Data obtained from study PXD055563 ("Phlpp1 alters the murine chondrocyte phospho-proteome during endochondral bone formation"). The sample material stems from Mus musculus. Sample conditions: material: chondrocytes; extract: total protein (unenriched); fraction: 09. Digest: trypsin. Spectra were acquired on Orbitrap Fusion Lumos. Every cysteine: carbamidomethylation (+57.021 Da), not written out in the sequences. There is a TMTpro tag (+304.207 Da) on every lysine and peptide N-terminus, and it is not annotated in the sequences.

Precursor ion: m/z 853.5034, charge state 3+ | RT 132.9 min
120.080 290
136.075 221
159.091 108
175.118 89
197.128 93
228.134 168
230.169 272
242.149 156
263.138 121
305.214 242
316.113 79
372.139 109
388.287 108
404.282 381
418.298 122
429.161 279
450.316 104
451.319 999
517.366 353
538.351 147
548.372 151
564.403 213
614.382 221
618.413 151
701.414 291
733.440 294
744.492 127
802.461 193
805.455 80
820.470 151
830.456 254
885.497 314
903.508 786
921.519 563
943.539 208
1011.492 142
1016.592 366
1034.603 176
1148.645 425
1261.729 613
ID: VITDSTLNLIQLLESYK, probability 0.99
Mods: only the fixed ones
Matched intensity: 71%
Bond coverage: 14 of 16
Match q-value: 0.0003
Protein: Tripartite motif-containing protein 16 (Trim16, Q99PP9)
Species: Mus musculus
Identified fragments: 136.075 Imm-Y, 228.134 internal LN, 242.149 internal IQ, 305.214 tag ion, 404.282 b1, 451.319 y1, 517.366 b2, 614.382 y2, 618.413 b3, 701.414 y3, 733.440 b4, 802.461 b5-H2O, 820.470 b5, 830.456 y4, 903.508 b6-H2O, 921.519 b6, 943.539 y5, 1016.592 b7-H2O, 1034.603 b7, 1148.645 b8, 1261.729 b9